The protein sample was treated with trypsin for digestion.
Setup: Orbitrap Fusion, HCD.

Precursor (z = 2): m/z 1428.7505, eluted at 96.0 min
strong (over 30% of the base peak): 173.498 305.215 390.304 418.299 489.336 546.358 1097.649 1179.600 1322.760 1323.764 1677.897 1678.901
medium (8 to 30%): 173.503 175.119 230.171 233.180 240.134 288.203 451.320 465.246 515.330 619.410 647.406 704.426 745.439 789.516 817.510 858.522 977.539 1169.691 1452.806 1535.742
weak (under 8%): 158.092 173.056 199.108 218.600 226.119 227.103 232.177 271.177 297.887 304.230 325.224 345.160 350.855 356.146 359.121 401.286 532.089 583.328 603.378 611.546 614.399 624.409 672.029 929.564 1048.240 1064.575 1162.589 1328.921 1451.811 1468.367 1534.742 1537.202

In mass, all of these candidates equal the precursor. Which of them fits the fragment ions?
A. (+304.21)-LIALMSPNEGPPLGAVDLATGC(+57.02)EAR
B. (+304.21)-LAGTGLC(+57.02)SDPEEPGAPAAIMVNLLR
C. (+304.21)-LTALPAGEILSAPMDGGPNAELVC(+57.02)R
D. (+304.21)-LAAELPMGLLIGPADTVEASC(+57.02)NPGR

(+304.21)-LAGTGLC(+57.02)SDPEEPGAPAAIMVNLLR, labeled B.

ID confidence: secure
Annotated peaks: 158.092 y1-NH3+, 175.119 y1+, 199.108 internal PE-CO, 226.119 internal PGA, 227.103 internal PE, 240.134 internal APA, 271.177 y2-NH3+, 288.203 y2+, 305.215 intact tag, 345.160 internal MVN, 356.146 internal PEE, 390.304 a1+, 401.286 y3+, 418.299 b1+, 465.246 internal PGAPAA, 489.336 b2+, 515.330 y4+, 546.358 b3+, 583.328 internal PAAIMV, 614.399 y5+, 619.410 a4+, 647.406 b4+, 704.426 b5+, 745.439 y6+, 789.516 a6+, 817.510 b6+, 858.522 y7+, 929.564 y8+, 977.539 b7+, 1064.575 b8+, 1097.649 y10+, 1179.600 b9+, 1322.760 y13+, 1323.764 y13+ isotope, 1451.811 y14+, 1534.742 b12+, 1535.742 b12+ isotope, 1677.897 y16+, 1678.901 y16+ isotope